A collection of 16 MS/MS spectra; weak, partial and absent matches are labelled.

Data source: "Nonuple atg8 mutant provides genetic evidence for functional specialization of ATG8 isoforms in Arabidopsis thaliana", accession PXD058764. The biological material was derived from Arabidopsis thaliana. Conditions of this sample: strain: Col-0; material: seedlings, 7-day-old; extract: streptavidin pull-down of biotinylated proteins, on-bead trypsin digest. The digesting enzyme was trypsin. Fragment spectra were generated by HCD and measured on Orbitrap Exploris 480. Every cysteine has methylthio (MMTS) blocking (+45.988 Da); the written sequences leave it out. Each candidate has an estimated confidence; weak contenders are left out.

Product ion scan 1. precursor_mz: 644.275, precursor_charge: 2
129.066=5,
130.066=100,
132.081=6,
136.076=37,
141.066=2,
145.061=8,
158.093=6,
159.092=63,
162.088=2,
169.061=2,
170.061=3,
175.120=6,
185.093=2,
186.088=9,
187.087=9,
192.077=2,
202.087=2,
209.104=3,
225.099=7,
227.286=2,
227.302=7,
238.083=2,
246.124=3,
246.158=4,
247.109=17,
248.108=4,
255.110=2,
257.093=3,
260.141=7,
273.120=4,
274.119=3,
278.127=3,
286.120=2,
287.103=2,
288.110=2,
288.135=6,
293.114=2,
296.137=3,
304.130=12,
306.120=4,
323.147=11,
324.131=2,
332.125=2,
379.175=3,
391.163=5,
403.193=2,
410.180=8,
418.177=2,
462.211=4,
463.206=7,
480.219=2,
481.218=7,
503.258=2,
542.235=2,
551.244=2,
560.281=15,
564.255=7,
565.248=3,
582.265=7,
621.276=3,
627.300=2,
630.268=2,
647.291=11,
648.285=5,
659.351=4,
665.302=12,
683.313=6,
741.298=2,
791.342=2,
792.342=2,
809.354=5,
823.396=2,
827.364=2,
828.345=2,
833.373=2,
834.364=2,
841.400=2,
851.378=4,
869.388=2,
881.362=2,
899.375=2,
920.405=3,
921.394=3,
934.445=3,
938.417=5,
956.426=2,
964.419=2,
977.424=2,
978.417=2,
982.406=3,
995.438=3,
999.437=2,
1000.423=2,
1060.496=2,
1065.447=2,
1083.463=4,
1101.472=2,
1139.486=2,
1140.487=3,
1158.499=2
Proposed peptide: no peptide assigned
Precursor neutral mass: 1286.535 Da

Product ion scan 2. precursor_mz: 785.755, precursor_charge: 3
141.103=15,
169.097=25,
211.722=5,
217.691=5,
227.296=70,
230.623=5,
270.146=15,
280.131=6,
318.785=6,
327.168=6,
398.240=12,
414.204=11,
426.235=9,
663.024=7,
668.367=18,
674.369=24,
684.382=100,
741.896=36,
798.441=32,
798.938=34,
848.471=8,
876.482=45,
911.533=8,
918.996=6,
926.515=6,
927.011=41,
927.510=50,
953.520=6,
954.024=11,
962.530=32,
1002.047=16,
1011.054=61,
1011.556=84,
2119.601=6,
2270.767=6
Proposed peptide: no peptide assigned
Precursor neutral mass: 2354.243 Da

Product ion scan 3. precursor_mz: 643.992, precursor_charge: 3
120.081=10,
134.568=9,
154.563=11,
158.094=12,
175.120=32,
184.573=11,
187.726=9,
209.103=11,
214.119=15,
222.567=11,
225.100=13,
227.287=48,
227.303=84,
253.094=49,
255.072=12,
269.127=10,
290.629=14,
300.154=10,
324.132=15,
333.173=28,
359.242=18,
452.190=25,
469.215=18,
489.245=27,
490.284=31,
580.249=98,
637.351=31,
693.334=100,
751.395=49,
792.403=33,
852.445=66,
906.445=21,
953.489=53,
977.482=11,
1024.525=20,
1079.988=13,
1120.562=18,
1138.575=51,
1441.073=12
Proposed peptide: none found
Precursor neutral mass: 1928.954 Da

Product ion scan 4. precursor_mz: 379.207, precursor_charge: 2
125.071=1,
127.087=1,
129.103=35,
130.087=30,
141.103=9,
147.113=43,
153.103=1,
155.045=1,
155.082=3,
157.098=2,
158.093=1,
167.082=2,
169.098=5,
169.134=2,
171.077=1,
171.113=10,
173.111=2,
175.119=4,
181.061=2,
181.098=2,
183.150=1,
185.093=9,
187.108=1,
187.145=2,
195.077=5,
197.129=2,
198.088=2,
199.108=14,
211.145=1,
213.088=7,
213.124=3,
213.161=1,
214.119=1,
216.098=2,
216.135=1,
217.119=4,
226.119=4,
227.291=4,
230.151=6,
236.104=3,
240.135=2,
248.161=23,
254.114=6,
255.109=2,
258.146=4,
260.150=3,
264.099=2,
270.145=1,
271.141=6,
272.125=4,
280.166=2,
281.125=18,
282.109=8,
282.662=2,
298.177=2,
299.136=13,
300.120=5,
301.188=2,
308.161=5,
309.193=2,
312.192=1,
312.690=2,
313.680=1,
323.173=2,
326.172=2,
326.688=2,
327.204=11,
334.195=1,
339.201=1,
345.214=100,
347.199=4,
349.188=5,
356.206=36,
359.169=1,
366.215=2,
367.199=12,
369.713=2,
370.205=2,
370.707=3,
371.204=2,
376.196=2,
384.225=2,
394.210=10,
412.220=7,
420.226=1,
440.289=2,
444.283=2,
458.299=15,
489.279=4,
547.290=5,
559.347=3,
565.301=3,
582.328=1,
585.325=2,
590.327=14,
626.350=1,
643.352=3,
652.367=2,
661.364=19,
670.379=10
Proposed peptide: not identified
Precursor neutral mass: 756.399 Da

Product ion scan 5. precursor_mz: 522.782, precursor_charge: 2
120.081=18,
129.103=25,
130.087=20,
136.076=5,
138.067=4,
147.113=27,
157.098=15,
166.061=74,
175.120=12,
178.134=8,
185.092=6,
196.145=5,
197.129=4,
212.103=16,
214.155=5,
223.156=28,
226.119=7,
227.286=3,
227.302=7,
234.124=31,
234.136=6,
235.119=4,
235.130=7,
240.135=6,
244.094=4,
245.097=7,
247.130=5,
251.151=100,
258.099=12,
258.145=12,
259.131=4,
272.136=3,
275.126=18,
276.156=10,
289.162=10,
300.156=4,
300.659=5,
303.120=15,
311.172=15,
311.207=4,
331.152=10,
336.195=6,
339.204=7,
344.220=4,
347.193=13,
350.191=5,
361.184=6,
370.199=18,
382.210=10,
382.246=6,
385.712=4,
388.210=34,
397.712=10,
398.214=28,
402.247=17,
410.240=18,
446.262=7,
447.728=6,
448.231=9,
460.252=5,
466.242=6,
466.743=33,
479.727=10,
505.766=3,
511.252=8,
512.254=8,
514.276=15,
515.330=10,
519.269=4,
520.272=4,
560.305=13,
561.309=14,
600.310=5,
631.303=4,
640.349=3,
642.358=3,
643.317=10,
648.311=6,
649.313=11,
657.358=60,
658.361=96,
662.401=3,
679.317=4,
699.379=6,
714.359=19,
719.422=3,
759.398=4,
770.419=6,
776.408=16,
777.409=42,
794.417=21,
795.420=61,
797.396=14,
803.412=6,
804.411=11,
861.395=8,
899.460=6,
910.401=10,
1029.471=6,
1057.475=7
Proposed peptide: none found
Precursor neutral mass: 1043.549 Da

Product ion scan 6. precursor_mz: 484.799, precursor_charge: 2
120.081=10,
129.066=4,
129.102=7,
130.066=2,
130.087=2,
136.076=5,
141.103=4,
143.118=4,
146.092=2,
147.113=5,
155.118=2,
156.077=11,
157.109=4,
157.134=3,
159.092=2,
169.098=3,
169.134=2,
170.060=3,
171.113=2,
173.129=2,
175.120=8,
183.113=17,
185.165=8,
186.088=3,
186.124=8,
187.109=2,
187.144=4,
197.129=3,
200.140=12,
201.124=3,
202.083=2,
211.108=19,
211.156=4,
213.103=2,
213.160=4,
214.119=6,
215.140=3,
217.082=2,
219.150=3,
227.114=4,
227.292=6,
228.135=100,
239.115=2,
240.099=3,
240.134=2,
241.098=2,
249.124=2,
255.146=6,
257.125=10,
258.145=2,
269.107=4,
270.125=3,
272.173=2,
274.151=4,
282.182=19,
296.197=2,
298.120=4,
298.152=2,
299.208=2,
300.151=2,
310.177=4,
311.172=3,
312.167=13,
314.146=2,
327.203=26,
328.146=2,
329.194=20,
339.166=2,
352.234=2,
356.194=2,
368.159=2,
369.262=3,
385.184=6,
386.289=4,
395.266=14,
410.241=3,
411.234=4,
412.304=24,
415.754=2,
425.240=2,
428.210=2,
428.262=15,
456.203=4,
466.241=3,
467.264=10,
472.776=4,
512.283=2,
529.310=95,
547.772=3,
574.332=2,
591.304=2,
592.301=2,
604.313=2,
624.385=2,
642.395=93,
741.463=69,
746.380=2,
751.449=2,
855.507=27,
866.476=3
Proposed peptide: unassigned
Precursor neutral mass: 967.583 Da

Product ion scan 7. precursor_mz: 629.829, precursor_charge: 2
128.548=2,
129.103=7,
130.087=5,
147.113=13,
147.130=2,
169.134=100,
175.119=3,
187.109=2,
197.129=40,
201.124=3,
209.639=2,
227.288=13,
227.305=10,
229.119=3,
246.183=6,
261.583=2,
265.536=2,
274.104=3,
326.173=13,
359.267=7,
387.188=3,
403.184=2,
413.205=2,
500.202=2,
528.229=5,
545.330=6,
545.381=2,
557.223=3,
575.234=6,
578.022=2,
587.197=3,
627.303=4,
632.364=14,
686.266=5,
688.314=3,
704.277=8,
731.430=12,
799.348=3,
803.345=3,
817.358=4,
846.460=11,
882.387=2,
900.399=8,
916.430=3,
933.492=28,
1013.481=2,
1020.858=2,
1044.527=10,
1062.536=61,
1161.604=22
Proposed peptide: no reliable match
Precursor neutral mass: 1257.643 Da

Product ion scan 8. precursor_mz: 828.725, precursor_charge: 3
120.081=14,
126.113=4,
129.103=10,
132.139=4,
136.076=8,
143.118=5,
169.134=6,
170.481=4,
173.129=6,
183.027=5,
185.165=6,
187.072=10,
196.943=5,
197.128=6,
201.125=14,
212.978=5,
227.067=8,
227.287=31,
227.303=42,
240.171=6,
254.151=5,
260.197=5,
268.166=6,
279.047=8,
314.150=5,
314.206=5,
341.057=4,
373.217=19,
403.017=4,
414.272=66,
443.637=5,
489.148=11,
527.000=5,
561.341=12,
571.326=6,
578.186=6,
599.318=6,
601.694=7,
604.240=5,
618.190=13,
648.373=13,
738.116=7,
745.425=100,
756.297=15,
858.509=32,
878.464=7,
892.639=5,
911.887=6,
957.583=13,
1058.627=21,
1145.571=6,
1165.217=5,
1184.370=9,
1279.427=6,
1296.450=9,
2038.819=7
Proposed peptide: no reliable match
Precursor neutral mass: 2483.153 Da

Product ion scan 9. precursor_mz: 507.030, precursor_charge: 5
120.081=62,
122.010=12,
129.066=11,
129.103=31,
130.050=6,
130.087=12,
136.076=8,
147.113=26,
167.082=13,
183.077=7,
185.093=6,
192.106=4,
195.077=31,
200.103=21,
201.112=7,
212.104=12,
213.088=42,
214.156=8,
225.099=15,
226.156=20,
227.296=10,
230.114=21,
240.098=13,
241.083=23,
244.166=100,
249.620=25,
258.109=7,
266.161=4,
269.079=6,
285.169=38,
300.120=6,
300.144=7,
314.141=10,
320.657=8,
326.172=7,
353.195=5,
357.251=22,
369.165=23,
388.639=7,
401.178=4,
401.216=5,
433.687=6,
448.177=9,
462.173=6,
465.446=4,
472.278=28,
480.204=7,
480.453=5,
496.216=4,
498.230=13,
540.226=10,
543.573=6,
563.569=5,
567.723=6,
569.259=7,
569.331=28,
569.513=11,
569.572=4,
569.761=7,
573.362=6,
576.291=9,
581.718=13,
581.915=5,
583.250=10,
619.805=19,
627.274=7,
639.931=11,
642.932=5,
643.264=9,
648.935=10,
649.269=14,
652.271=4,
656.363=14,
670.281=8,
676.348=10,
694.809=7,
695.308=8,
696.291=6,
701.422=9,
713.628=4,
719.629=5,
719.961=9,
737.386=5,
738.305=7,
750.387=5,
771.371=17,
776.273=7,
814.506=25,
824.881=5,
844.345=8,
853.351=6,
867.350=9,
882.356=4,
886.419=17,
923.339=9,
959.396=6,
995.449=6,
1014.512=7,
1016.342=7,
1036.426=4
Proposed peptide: no peptide assigned
Precursor neutral mass: 2530.114 Da

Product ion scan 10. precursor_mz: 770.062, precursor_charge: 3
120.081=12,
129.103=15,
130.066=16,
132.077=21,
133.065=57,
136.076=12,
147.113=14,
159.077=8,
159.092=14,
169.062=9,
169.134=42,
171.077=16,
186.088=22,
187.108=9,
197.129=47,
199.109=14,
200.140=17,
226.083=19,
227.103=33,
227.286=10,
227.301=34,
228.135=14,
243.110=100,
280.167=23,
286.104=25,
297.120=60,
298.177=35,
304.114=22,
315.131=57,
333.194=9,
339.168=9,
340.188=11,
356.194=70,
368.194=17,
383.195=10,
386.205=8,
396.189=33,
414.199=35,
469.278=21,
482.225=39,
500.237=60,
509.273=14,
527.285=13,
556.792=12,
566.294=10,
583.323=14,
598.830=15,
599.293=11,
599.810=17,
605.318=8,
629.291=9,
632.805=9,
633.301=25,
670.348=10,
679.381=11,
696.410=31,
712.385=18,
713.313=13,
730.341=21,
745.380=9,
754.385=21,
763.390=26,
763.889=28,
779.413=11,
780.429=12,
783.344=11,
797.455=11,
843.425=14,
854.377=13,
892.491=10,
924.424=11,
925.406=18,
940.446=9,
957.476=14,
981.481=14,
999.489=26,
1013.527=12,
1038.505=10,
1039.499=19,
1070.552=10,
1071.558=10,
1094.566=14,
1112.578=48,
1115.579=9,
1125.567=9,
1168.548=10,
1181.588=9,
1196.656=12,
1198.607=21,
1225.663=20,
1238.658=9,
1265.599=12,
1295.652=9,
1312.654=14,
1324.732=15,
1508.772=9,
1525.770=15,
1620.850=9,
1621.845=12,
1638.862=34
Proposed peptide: unassigned
Precursor neutral mass: 2307.164 Da

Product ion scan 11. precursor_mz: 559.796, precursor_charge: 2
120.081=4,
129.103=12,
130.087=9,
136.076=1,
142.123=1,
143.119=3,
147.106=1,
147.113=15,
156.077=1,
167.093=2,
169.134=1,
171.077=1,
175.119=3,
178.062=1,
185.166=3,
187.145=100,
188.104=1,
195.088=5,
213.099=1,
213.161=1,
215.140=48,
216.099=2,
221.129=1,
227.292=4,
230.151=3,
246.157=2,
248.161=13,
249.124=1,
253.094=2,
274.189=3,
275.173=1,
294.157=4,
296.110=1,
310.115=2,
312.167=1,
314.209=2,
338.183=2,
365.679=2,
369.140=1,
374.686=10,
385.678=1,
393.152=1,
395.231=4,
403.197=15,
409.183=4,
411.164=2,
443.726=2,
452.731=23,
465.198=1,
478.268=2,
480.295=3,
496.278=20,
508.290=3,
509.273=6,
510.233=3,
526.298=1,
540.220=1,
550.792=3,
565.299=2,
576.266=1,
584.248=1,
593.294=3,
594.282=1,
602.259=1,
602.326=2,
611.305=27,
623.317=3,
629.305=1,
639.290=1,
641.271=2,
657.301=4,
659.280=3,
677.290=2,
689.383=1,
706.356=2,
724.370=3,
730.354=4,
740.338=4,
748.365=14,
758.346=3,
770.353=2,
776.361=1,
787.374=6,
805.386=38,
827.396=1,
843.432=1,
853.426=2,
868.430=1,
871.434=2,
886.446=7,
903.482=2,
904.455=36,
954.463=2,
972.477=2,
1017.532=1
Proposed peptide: no peptide assigned
Precursor neutral mass: 1117.577 Da

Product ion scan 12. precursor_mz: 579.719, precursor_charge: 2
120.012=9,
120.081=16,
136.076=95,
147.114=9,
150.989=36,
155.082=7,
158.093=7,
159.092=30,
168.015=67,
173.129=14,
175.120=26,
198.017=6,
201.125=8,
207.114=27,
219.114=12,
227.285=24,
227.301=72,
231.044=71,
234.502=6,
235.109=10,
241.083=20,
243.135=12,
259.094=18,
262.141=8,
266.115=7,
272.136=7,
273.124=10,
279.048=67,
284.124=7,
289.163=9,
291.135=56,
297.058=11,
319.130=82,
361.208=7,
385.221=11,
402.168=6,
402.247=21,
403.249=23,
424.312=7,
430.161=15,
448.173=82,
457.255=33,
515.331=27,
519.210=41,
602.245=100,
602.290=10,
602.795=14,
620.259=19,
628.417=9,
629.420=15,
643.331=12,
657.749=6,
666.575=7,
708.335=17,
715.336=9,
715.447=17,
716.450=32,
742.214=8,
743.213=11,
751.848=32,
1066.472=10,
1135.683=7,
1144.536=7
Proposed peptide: no reliable match
Precursor neutral mass: 1157.423 Da

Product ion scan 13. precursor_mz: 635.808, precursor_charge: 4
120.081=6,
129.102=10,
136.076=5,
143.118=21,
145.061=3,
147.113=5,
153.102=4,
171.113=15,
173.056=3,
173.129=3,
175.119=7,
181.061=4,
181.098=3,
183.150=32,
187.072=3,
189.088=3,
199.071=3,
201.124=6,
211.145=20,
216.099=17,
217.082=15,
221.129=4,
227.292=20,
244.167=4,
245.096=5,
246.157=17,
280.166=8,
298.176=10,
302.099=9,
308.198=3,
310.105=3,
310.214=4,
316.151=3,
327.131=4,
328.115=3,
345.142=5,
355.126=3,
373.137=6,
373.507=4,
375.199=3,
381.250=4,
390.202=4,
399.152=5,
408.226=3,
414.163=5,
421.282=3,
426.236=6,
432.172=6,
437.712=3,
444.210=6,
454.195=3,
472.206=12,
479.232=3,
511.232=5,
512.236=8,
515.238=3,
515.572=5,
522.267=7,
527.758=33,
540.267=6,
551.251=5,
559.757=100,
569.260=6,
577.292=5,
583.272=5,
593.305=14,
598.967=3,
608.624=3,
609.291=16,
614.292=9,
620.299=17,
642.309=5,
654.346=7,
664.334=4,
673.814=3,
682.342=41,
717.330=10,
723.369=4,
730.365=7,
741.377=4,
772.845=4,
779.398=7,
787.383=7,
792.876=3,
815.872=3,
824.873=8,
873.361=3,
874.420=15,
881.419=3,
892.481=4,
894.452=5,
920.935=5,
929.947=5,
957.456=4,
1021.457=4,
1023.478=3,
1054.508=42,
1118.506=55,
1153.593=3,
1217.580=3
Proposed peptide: no reliable match
Precursor neutral mass: 2539.203 Da

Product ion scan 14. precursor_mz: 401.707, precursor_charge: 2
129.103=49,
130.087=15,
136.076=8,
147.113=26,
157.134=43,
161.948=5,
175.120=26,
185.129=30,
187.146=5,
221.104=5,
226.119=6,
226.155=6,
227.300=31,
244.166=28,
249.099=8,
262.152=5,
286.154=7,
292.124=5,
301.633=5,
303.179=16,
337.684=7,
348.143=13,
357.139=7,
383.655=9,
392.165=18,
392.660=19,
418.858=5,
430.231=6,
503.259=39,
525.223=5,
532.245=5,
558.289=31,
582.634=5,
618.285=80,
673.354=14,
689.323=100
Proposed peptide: not identified
Precursor neutral mass: 801.399 Da

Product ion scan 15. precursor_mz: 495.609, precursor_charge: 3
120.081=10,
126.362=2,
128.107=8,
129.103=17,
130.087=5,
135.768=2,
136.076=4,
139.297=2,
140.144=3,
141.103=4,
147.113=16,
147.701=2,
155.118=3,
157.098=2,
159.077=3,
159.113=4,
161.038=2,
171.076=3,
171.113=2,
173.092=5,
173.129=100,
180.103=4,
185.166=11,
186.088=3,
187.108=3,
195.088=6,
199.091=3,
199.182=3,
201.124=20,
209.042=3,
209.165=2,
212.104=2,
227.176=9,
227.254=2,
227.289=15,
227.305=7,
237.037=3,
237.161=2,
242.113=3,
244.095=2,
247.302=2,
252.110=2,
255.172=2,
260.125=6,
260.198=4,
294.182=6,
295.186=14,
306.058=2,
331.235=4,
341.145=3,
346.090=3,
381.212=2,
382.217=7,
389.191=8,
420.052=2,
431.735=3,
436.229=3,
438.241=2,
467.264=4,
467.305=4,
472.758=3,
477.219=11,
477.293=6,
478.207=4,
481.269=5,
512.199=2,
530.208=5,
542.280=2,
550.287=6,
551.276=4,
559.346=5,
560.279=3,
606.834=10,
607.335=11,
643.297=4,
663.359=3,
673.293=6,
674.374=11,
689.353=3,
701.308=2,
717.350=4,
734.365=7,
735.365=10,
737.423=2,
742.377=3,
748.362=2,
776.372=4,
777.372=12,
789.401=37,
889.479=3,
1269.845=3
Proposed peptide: unidentified
Precursor neutral mass: 1483.805 Da

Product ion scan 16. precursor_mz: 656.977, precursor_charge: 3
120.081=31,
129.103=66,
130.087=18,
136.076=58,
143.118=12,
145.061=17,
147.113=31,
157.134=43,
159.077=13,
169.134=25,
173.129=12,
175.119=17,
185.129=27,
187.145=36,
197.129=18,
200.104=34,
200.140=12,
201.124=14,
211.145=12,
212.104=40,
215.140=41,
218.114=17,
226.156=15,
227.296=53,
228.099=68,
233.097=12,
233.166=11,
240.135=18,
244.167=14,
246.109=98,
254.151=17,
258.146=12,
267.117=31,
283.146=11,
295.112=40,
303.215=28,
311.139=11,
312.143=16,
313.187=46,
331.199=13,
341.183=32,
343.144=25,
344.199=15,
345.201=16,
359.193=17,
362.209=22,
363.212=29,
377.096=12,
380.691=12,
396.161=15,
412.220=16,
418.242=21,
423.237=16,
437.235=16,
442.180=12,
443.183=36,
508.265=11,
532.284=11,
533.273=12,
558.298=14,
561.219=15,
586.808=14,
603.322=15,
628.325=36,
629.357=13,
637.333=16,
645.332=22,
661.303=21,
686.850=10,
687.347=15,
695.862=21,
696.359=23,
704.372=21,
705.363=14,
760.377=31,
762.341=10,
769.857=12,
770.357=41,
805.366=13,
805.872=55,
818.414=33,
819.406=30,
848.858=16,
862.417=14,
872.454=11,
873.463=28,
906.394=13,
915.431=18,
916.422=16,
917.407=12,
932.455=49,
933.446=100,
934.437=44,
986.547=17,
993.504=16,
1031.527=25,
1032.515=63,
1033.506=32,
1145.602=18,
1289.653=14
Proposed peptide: unidentified
Precursor neutral mass: 1967.909 Da